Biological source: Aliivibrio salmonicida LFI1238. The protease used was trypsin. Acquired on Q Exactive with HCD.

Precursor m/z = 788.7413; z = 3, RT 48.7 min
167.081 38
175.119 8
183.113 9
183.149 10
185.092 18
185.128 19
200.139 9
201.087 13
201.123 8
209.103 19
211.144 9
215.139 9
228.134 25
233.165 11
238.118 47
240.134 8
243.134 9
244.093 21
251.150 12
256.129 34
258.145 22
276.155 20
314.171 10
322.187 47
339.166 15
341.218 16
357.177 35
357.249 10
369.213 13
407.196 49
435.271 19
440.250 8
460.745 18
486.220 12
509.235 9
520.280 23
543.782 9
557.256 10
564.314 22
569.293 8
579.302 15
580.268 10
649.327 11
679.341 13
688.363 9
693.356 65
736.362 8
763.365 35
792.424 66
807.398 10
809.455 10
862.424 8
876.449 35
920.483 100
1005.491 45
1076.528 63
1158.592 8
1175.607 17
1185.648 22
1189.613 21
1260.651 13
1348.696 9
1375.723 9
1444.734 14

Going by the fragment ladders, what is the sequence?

At charge 3+, a precursor m/z of 788.7413 gives a neutral mass of 2363.202 Da.

y series | from C-terminus | start H2O + H+ (19.018):
y2 276.155: +257.137 = maybe E + K, or R + T; order not shown
y3 407.196: +131.041 = M
y4 520.280: +113.084 = L/I
y5 649.327: +129.047 = E
y6 763.365: +114.038 = N
y7 876.449: +113.084 = L/I
y8 1005.491: +129.042 = E
y9 1076.528: +71.037 = A
y10 1189.613: +113.085 = L/I
y11 1260.651: +71.038 = A
y13 1444.734: +184.083 = maybe P + S; order not shown
Step from the last y ion to MH+: 919.48 = a gap of unknown composition

b series, N-terminal residue first, counted from a proton (1.007):
b2 185.128: +184.121 = maybe A + L/I; order not shown
b3 322.187: +137.059 = H
b4 435.271: +113.084 = L/I
b5 564.314: +129.043 = E
b6 693.356: +129.042 = E
b7 792.424: +99.068 = V
b8 920.483: +128.059 = Q
b? 1175.607: +255.124 = a gap of unknown composition

These singly charged ions give only part of the sequence: [gap 184.121]HLEEVQ[gap 184.083]ALAELNELM[gap 257.137]. L is written for L/I.

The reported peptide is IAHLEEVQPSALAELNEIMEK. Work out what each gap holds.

184.121 = IA (calculated 184.121)
184.083 = PS (calculated 184.085)
257.137 = EK (calculated 257.138)
The whole peptide comes to 2363.204 Da, against 2363.202 measured.

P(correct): 0.99
Assignments:
167.081	int(PS-H2O)
185.092	int(PS)
185.128	b2
200.139	int(VQ-CO)
201.087	int(AE)
209.103	int(AH)
215.139	int(LE-CO)
228.134	int(VQ)
238.118	int(PSA-H2O)
243.134	int(LE)
244.093	int(NE)
251.150	int(HL)
256.129	int(PSA)
258.145	y2-H2O
276.155	y2
314.171	int(LAE)
322.187	b3
339.166	int(EVQ-H2O)
357.177	int(EVQ)
369.213	int(PSAL)
407.196	y3
435.271	b4
440.250	int(PSALA)
460.745	b8++
486.220	int(EEVQ)
509.235	int(HLEE)
520.280	y4
543.782	b10-H2O++
564.314	b5
569.293	int(PSALAE)
579.302	b11-H2O++
649.327	y5
693.356	b6
763.365	y6
792.424	b7
876.449	y7
920.483	b8
1005.491	y8
1076.528	y9
1175.607	b11
1189.613	y10
1260.651	y11
1444.734	y13